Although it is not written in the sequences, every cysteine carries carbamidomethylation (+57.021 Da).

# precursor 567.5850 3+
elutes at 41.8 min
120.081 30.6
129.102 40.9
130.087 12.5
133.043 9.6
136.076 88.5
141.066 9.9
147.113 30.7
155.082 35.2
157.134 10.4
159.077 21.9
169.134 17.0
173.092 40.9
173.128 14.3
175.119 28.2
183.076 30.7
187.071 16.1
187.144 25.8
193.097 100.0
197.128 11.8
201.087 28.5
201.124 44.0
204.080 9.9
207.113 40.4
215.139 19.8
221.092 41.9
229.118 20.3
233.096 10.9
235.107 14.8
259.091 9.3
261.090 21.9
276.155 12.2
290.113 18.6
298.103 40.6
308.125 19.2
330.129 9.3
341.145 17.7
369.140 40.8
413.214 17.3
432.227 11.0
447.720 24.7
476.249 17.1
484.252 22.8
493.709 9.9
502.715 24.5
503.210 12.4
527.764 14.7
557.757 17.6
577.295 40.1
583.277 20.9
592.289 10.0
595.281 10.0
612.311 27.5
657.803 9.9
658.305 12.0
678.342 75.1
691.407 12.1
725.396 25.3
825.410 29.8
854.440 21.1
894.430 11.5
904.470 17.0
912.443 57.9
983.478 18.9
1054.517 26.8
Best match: EADAMEAEEIQAHEK, confident
Precursor error: -1.6 ppm | Share of listed intensity explained: 35% | Backbone bonds with an ion: 12 of 14 | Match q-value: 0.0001 | From protein: UvrB/uvrC motif-containing protein (GL50803_007444, A8BYZ0) | Residues: 151-165
Peak labels:
120.081 30.6 (n/a)
129.102 40.9 (y1-H2O)
130.087 12.5 (y1-NH3)
133.043 9.6 (n/a)
136.076 88.5 (n/a)
141.066 9.9 (n/a)
147.113 30.7 (y1)
155.082 35.2 (n/a)
157.134 10.4 (n/a)
159.077 21.9 (n/a)
169.134 17.0 (n/a)
173.092 40.9 (a2)
173.128 14.3 (n/a)
175.119 28.2 (n/a)
183.076 30.7 (b2-H2O)
187.071 16.1 (n/a)
187.144 25.8 (n/a)
193.097 100.0 (n/a)
197.128 11.8 (n/a)
201.087 28.5 (b2)
201.124 44.0 (n/a)
204.080 9.9 (n/a)
207.113 40.4 (y3^2)
215.139 19.8 (n/a)
221.092 41.9 (n/a)
229.118 20.3 (n/a)
233.096 10.9 (n/a)
235.107 14.8 (n/a)
259.091 9.3 (n/a)
261.090 21.9 (n/a)
276.155 12.2 (y2)
290.113 18.6 (n/a)
298.103 40.6 (b3-H2O)
308.125 19.2 (n/a)
330.129 9.3 (int EAE)
341.145 17.7 (n/a)
369.140 40.8 (b4-H2O)
413.214 17.3 (y3)
432.227 11.0 (n/a)
447.720 24.7 (n/a)
476.249 17.1 (n/a)
484.252 22.8 (y4)
493.709 9.9 (n/a)
502.715 24.5 (n/a)
503.210 12.4 (n/a)
527.764 14.7 (y9^2)
557.757 17.6 (n/a)
577.295 40.1 (n/a)
583.277 20.9 (y10-H2O^2)
592.289 10.0 (y10^2)
595.281 10.0 (y5-NH3)
612.311 27.5 (y5)
657.803 9.9 (y11^2)
658.305 12.0 (y11^2 iso1)
678.342 75.1 (n/a)
691.407 12.1 (n/a)
725.396 25.3 (y6)
825.410 29.8 (n/a)
854.440 21.1 (y7)
894.430 11.5 (n/a)
904.470 17.0 (n/a)
912.443 57.9 (n/a)
983.478 18.9 (y8)
1054.517 26.8 (y9)

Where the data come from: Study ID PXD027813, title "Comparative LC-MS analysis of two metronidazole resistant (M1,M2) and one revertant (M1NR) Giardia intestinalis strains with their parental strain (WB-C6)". Species of origin: Giardia lamblia ATCC 50803. Sample conditions: material: trophozoite cells; medium: TYI-S-33; strain: WB-C6; genotype: parental, metronidazole sensitive. The proteins underwent trypsin digestion. The measurements used Q Exactive Plus as the mass spectrometer and HCD for fragmentation.